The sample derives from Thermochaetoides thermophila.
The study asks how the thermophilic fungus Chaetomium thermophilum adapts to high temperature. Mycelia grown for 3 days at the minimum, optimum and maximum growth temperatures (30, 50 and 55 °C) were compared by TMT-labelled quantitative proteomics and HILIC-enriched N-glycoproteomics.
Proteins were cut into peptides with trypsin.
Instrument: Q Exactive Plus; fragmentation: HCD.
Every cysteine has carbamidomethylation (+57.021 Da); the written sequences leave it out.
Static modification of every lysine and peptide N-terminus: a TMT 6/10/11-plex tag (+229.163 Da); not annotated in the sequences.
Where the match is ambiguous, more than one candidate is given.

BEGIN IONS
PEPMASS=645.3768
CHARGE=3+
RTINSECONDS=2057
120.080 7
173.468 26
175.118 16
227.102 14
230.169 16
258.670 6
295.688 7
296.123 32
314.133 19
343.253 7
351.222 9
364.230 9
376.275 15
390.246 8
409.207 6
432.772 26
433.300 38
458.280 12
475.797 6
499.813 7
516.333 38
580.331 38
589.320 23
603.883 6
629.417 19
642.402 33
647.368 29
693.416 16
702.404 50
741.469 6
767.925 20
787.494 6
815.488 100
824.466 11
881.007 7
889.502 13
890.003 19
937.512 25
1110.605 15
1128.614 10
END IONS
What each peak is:
internal PE	227.102
cleaved tag	230.169
internal PES-H2O	296.123
internal PES	314.133
b1	343.253
y1	376.275
y2	433.300
b2	458.280
y3-CH4SO	516.333
y3	580.331
b3	589.320
y4-CH4SO	629.417
y4	693.416
b4	702.404
a5	787.494
b5	815.488
b8-H2O	1110.605
b8	1128.614
Call: IDMILPESLIM(ox)GK
Assignment confidence: 0.99
Mass error: +2.7 ppm | Explained intensity: 61% | Backbone bonds with an ion: 10 of 12 | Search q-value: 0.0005 | Protein: Tyrosine--tRNA ligase (CTHT_0059090, G0SD63) | Protein positions: 449-461 | Neutral mass: 1933.109 Da